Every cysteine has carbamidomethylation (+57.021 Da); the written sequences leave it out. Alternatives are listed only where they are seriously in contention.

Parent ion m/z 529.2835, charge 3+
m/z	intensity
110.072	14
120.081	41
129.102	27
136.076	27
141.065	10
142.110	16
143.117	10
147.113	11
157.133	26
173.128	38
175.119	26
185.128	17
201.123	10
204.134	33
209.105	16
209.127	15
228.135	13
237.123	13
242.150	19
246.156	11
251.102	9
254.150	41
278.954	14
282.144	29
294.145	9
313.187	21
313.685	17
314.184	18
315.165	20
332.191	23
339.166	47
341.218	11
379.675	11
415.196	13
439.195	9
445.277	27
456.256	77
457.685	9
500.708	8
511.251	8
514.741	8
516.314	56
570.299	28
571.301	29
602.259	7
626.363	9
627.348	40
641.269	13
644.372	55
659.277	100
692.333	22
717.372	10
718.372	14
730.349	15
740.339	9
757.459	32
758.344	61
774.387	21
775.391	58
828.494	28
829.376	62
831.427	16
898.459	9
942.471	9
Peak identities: {"y1": 147.113, "y2": 204.134, "y3": 332.191, "y4": 445.277, "y5": 516.314, "y6": 644.372, "y7": 757.459, "y8": 828.494, "b2": 209.105, "b4": 439.195, "b5": 602.259, "b6": 659.277, "b7": 758.344, "b7²⁺": 379.675, "b8": 829.376, "b8²⁺": 415.196, "b9": 942.471, "y1-H2O": 129.102, "y3-H2O": 314.184, "y3-NH3": 315.165, "y6-NH3": 627.348, "b6-H2O": 641.269, "b7-H2O": 740.339, "a7": 730.349, "int(AL-CO)": 157.133, "int(AL)": 185.128, "int(GVA)": 228.135, "int(LQ)": 242.150, "int(ALQ)": 313.187, "int(GVAL)": 341.218, "imm(H)": 110.072, "imm(Y)": 136.076}
Top candidate: HAETYGVALQALQGK
Chance of being right: 0.99
PTMs: none
Molecular formula: C70H112N20O22
Mass error: +1.7 ppm
Intensity explained: 55%
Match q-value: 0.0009
Neutral mass: 1584.829 Da

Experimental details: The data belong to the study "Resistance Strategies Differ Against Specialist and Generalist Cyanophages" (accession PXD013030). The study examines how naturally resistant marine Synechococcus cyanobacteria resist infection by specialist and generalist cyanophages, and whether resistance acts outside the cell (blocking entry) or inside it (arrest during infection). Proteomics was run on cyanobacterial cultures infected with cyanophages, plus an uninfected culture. Experimental condition: organism: Synechococcus; treatment: cyanophage infection. Proteolytic enzyme: trypsin. The measurements used Q Exactive as the mass spectrometer and HCD for fragmentation.